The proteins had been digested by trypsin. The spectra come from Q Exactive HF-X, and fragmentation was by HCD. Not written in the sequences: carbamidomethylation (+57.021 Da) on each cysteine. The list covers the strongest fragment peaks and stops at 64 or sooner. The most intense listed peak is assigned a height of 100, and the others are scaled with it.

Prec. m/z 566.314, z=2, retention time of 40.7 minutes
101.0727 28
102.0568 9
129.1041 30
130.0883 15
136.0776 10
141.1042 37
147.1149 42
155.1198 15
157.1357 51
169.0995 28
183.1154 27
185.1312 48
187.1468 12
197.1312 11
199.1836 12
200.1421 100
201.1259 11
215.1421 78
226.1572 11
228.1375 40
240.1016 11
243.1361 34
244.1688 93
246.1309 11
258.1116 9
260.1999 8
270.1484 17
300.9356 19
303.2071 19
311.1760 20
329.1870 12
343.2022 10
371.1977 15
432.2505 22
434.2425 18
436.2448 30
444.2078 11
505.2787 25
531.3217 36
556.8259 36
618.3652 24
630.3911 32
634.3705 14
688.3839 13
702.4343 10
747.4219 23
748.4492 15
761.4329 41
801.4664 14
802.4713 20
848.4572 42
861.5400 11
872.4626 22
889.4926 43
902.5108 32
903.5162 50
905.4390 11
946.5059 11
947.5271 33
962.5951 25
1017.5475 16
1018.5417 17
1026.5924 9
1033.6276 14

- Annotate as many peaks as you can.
  * 147.1149 = y(1)
* 303.2071 = y(3)
* 432.2505 = y(4)
* 531.3217 = y(5)
* 630.3911 = y(6)
* 761.4329 = y(7)
* 889.4926 = y(8)
* 1018.5417 = y(9)
* 243.1361 = b(2)
* 371.1977 = b(3)
* 129.1041 = y(1)-H2O
* 130.0883 = y(1)-NH3
* 872.4626 = y(8)-NH3
* 436.2448 = y(8)-H2O^2
* 215.1421 = a(2)
* 343.2022 = a(3)
* 101.0727 = imm Q
* 102.0568 = imm E

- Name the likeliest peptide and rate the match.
  LEQMVVEGVK
How sure: 0.99
Probable second peptide in the scan: AIVTEIAGTTR [z=2] - b(2) 185.1312, y(4) 434.2425, y(5) 505.2787, y(6) 618.3652, y(8) 848.4572, y(9) 947.5271